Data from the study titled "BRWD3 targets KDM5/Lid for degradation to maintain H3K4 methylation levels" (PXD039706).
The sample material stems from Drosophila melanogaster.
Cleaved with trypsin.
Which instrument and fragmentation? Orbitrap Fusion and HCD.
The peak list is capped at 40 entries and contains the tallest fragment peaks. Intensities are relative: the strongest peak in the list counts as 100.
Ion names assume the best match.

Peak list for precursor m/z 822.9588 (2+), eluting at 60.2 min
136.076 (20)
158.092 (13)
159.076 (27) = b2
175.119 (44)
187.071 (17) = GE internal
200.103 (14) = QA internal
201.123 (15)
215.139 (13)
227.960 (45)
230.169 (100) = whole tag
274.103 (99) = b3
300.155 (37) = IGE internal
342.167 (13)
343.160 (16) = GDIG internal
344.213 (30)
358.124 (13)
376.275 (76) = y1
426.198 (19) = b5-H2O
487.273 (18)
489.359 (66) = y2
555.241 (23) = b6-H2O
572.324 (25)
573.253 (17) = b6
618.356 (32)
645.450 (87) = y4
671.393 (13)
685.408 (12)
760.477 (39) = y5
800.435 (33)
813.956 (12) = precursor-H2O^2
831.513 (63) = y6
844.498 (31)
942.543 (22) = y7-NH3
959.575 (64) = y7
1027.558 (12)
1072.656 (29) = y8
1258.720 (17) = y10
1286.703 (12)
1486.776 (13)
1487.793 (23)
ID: TGDIGEIQADGVLK[TMT6plex]
Conf.: 0.90
PTMs: a TMT 6/10/11-plex tag on K14
Chemical formula: C68[13C]4H122N17[15N]O25
Precursor error: +5.9 ppm